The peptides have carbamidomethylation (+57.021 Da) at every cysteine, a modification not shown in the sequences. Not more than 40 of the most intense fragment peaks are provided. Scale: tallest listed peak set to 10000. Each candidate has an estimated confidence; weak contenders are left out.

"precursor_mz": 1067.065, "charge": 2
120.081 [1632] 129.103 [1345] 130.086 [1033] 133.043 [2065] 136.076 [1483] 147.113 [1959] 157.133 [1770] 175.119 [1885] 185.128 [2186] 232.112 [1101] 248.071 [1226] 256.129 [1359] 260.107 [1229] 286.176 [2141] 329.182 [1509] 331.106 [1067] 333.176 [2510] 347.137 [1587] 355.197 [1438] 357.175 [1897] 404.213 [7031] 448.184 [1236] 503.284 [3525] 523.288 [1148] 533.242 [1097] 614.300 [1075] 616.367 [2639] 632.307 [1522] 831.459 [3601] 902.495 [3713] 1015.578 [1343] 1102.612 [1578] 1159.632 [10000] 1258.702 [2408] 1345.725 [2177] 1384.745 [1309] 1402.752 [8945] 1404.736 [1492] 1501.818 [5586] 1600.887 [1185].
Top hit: AITSCVVGSVGSLASQLVAGEK
ID confidence: 0.99
Modified residues: only the fixed ones | Theoretical neutral mass: 2132.1147 Da | Backbone bonds with an ion: 17 of 21 | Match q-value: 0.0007 | From protein: Peroxisomal membrane protein 2 (LOC118267019, A0A2H1VF38) | Protein positions: 27-48 | Organism: Spodoptera frugiperda
Fragment assignments: 129.103: y1-H2O, 130.086: y1-NH3, 133.043: Imm-C(cam), 147.113: y1, 157.133: a2, 185.128: b2, 232.112: internal CV-CO, 248.071: internal SC, 260.107: internal CV, 286.176: b3, 329.182: internal SQL, 333.176: y3, 347.137: internal SCV, 355.197: b4-H2O, 357.175: internal VAGE, 404.213: y4, 448.184: internal TSCV, 503.284: y5, 533.242: b5, 614.300: b6-H2O, 616.367: y6, 632.307: b6, 831.459: y8, 902.495: y9, 1015.578: y10, 1102.612: y11, 1159.632: y12, 1258.702: y13, 1345.725: y14, 1384.745: y15-H2O, 1402.752: y15, 1501.818: y16, 1600.887: y17

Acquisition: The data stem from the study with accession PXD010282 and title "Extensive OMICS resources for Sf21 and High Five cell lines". Organisms in this study: Spodoptera frugiperda and Trichoplusia ni. Sample details: strain: Sf21; material: cells; extract: tryptic peptides, high pH reversed-phase prefractionated; method: MaxQuant Andromeda peak list, HCD FTMS. Proteins were cut into peptides with trypsin. Processing: isotope clusters collapsed and converted to charge 1; other peaks left as measured.